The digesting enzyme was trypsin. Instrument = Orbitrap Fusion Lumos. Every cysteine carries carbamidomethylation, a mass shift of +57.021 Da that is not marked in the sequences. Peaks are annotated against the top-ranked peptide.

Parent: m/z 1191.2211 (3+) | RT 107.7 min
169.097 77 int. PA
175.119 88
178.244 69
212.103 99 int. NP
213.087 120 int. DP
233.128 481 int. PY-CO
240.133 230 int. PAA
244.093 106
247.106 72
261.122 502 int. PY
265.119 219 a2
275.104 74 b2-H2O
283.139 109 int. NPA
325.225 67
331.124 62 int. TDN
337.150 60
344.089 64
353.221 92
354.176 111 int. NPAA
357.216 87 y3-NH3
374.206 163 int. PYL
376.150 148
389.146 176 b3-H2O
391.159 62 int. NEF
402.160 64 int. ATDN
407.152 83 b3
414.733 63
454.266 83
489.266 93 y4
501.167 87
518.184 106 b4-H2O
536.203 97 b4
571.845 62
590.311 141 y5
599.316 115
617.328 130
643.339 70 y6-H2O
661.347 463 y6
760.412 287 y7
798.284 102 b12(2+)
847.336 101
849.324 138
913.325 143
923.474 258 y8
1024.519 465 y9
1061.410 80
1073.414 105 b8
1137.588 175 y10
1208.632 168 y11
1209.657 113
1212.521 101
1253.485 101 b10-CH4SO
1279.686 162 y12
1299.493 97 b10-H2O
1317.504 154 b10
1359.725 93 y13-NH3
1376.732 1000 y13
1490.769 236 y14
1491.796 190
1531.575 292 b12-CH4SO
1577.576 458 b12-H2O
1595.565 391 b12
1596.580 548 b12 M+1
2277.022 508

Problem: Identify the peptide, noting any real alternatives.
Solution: {"EYNEFKM[+15.9949]DEDYDPYLINPAALTYVATDNIK": 0.99}

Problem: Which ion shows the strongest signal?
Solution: That peak, m/z 1376.732, is y13: the last 13 residues (PAALTYVATDNIK), charge 1+.